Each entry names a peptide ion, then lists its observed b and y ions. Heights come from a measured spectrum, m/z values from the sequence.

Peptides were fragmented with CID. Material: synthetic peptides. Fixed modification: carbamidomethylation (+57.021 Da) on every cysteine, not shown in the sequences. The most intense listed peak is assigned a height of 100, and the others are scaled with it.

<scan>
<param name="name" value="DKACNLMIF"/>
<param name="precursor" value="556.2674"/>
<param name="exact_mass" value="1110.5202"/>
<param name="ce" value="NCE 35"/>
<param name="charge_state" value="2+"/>
<mz>166.0863 244.1292 279.1703 295.1236 315.1663 351.6656 410.2108 417.1859 473.7279 475.1969 498.7539 523.2949 589.2399 637.3378 702.3239 797.3685 833.3644 868.4056 946.4485</mz>
<h>26 9 25 4 5 2 13 15 100 9 26 16 8 11 25 5 56 9 99</h>
<assignment>"y1" "b2" "y2" "b5²⁺" "b3" "b6²⁺" "y3" "b7²⁺" "b8²⁺" "b4" "y8²⁺" "y4" "b5" "y5" "b6" "y6" "b7" "y7" "b8"</assignment>
</scan>

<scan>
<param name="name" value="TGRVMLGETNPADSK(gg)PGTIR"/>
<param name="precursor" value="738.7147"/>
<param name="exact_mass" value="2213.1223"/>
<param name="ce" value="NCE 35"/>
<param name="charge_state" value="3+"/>
<mz>272.1661 288.2030 315.1775 358.1996 389.2507 393.2350 414.2459 422.7209 436.7511 446.2722 473.2448 494.2645 529.7831 530.2662 543.3250 545.2864 578.3094 578.7926 614.3112 635.3309 658.3705 671.8246 685.8548 715.3920 778.8868 785.4628 835.4288 836.4096 844.4346 872.4948 884.9360 900.9491 913.4467 945.4822 950.4833 963.9705 987.5218 1020.5126 1028.5338 1057.0446 1058.5588 1059.5251 1155.6117 1156.5779 1227.6150 1269.6545 1342.6420</mz>
<h>1 2 2 1 1 1 3 1 8 4 2 2 2 7 100 11 39 22 8 7 13 15 5 7 3 7 1 20 14 12 1 2 2 9 3 2 16 7 2 2 5 33 10 6 4 1 5</h>
<assignment>"y5²⁺" "y2" "b3" "b7²⁺" "y3" "y6²⁺" "b4" "b8²⁺" "y7²⁺" "y4" "b9²⁺" "y8²⁺" "y9²⁺" "b10²⁺" "y5" "b5" "y10²⁺" "b11²⁺" "b12²⁺" "y11²⁺" "b6" "b13²⁺" "y12²⁺" "b7" "y14²⁺" "y6" "y15²⁺" "b15²⁺" "b8" "y7" "b16²⁺" "y16²⁺" "b17²⁺" "b9" "y17²⁺" "b18²⁺" "y8" "b19²⁺" "y18²⁺" "y19²⁺" "y9" "b10" "y10" "b11" "b12" "y11" "b13"</assignment>
</scan>

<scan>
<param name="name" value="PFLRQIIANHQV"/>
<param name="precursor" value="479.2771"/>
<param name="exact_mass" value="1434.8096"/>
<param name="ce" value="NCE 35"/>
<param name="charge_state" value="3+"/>
<mz>245.1284 246.1448 284.6455 321.6897 341.1876 358.2125 378.2318 383.2037 397.7296 434.7738 461.7589 470.2924 497.2467 514.3137 527.3138 539.8094 568.2838 595.8433 642.3722 659.8726 669.8857 681.3679 755.4563 868.5403 1053.6204</mz>
<h>11 9 4 15 6 4 68 6 13 53 28 32 11 2 4 9 49 100 9 43 64 23 23 2 4</h>
<assignment>"b2" "y2" "y5²⁺" "b5²⁺" "y6²⁺" "b3" "b6²⁺" "y3" "y7²⁺" "b7²⁺" "y8²⁺" "b8²⁺" "y4" "b4" "b9²⁺" "y9²⁺" "y5" "b10²⁺" "b5" "b11²⁺" "y11²⁺" "y6" "b6" "b7" "b9"</assignment>
</scan>

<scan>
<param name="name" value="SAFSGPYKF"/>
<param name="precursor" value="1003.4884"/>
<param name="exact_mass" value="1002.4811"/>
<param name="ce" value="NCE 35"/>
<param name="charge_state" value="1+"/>
<mz>294.1812 393.1768 450.1983 457.2445 547.2511 554.2973 611.3188 698.3508 710.3144 838.4094 845.4192 916.4564</mz>
<h>3 1 4 2 4 45 55 100 26 40 70 4</h>
<assignment>"y2" "b4" "b5" "y3" "b6" "y4" "y5" "y6" "b7" "b8" "y7" "y8"</assignment>
</scan>

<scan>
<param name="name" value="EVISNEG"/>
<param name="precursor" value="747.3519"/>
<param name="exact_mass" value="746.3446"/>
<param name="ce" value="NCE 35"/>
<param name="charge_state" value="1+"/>
<mz>229.1183 319.1248 342.2024 406.1569 429.2344 519.2409 543.2773 618.3093 672.3199</mz>
<h>2 2 6 26 6 51 12 2 100</h>
<assignment>"b2" "y3" "b3" "y4" "b4" "y5" "b5" "y6" "b6"</assignment>
</scan>

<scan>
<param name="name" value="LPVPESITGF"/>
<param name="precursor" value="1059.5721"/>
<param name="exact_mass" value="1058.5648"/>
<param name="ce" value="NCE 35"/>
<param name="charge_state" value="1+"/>
<mz>324.1554 524.2715 536.3079 623.3399 736.4240 750.3668 837.4716 849.4352 894.4931 946.4880</mz>
<h>2 2 5 8 14 100 7 6 7 4</h>
<assignment>"y3" "y5" "b5" "b6" "b7" "y7" "b8" "y8" "b9" "y9"</assignment>
</scan>